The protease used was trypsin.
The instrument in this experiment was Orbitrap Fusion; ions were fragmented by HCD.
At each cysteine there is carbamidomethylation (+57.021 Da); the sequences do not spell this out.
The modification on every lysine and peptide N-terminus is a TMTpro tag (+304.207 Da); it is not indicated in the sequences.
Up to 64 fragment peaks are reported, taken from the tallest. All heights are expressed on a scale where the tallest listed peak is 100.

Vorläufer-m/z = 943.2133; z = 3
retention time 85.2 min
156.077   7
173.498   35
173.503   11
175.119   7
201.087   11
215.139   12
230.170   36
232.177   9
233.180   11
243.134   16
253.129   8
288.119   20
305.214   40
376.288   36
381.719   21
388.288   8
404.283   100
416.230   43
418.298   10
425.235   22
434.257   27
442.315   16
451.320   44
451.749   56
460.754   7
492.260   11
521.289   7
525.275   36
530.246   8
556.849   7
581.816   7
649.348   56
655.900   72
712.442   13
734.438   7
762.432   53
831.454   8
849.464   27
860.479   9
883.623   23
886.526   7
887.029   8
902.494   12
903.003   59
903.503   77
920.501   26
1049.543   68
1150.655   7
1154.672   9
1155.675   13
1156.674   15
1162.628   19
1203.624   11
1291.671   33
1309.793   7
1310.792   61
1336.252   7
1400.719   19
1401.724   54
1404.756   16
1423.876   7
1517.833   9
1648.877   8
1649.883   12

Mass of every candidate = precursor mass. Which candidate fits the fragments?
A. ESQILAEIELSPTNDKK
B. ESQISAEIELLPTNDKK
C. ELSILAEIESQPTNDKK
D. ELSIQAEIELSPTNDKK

The answer is B, ESQISAEIELLPTNDKK. Totals of matched b and y ions: 11 for A, 19 for B, 8 for C and 8 for D.

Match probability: 99%
Matched peaks: internal SAE at 288.119, cleaved tag at 305.214, b1 at 434.257, y2(2+) at 442.315, y1 at 451.320, b2 at 521.289, y4(2+) at 556.849, b3 at 649.348, y6(2+) at 655.900, y7(2+) at 712.442, a4 at 734.438, b4 at 762.432, b5-H2O at 831.454, b5 at 849.464, internal PTNDK at 860.479, y2 at 883.623, b6-H2O at 902.494, b6 at 920.501, b7 at 1049.543, b8 at 1162.628, b9 at 1291.671, y6 at 1310.792, b10 at 1404.756, y7 at 1423.876, b11 at 1517.833